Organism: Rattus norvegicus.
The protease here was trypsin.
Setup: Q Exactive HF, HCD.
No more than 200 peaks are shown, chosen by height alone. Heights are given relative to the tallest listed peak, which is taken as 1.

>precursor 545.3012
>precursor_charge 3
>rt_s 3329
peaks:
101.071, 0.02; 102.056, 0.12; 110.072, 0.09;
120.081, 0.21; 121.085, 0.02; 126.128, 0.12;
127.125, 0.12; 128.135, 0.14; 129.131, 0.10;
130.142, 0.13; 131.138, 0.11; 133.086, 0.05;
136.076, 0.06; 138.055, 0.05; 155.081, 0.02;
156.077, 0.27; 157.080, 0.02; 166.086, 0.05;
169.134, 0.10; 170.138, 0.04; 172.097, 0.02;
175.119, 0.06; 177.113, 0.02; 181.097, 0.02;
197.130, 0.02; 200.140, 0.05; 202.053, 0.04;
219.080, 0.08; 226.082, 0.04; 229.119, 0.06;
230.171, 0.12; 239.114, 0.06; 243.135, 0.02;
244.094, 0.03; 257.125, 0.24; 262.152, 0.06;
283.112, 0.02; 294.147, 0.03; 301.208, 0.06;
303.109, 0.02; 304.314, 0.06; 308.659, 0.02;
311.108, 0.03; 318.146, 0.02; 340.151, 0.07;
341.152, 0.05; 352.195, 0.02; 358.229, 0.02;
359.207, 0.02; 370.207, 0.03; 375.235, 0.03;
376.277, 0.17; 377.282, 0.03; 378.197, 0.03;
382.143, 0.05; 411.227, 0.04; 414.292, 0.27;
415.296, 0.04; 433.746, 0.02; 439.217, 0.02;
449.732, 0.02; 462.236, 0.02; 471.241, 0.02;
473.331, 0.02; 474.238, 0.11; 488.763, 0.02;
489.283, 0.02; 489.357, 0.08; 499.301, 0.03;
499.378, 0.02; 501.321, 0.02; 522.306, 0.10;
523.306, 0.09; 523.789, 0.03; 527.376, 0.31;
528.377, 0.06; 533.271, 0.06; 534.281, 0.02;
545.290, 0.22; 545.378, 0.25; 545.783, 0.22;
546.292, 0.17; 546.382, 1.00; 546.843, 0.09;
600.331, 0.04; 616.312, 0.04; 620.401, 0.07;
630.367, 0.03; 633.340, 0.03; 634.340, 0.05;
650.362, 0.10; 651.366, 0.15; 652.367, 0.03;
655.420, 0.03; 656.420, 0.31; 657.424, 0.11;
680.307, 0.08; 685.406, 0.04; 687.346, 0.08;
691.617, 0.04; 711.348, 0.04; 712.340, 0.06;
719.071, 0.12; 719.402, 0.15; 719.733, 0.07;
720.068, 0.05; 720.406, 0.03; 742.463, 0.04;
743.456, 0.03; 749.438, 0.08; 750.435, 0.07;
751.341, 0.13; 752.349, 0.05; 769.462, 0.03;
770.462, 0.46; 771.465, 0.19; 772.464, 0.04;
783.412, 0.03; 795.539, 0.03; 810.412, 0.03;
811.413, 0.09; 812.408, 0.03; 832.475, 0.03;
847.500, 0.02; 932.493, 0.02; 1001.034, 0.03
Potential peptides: {"[+229.1629]-ALLENIAM[+15.9949]YLTH": "99%"}
Modified residues: a TMT 6/10/11-plex tag on the N-terminus and oxidation on M8 | Formula: C71[13C]4H121N16[15N]O21S | Precursor error: +4.2 ppm | Explained intensity: 41% | Backbone bonds with an ion: 11 of 11 | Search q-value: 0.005 | Order not shown by the fragments: none
Assignments: y(1) at 156.08 | y(2) at 257.13 | y(3) at 370.21 | y(4) at 533.27 | y(5) at 680.31 | y(6) at 751.34 | b(1) at 301.21 | b(2) at 414.29 | b(3) at 527.38 | b(4) at 656.42 | b(5) at 770.46 | y(2)-H2O at 239.11 | y(3)-H2O at 352.20 | y(5)-CH4SO at 616.31 | y(6)-CH4SO at 687.35 | a(3) at 499.38 | a(5) at 742.46 | int(AM[+15.9949]Y) at 382.14 | immonium E at 102.06 | immonium H at 110.07 | immonium Y at 136.08 | whole tag at 230.17 | tag reporter at 126.13 | tag reporter at 127.13 | tag reporter at 128.14 | tag reporter at 129.13 | tag reporter at 130.14 | tag reporter at 131.14 | y(1) iso1 at 157.08 | b(2) iso1 at 415.30 | b(3) iso1 at 528.38 | b(4) iso1 at 657.42 | y(6) iso1 at 752.35 | b(5) iso1 at 771.47 | b(5) iso2 at 772.46